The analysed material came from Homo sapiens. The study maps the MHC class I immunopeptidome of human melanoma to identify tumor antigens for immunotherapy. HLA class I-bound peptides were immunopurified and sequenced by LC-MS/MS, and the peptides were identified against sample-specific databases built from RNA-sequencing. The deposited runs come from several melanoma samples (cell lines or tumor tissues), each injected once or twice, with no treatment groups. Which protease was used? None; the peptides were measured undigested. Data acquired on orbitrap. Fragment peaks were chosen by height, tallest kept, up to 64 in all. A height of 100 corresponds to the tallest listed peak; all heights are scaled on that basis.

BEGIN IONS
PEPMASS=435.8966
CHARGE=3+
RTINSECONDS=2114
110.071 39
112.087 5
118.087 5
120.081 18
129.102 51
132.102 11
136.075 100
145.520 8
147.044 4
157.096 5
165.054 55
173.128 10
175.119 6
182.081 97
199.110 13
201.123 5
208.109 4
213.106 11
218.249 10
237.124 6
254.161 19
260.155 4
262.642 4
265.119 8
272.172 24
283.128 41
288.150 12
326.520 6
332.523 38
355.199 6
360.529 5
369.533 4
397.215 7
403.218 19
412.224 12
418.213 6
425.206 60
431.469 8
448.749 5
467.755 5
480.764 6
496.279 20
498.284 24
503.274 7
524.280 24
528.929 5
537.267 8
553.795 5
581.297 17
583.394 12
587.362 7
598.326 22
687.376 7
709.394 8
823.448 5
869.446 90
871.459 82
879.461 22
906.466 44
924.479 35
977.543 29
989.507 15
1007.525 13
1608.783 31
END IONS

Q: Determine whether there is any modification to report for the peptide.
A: The answer is no.

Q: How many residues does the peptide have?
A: Length: 11 residues.

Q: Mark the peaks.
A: 136.075 = imm(Y), 182.081 = y1, 425.206 = b3, 129.102 = int. VG-CO, 906.466 = b8-H2O, 283.128 = y2, 110.071 = imm(H), 924.479 = b8, 524.280 = b4, 496.279 = a4, 403.218 = b7-H2O++, 581.297 = b5, 412.224 = b7++, 288.150 = b2, 213.106 = b3++, 173.128 = int. TV-CO, 709.394 = b6, 265.119 = y2-H2O, 503.274 = b9-H2O++, 397.215 = a3, 355.199 = b6++, 823.448 = b7, 112.087 = imm(R-NH3), 553.795 = b10-H2O++, 201.123 = int. TV, 157.096 = int. VG, 262.642 = b4++, 260.155 = a2

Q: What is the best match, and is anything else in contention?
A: RMHVGKNTVTY (confidence 99%)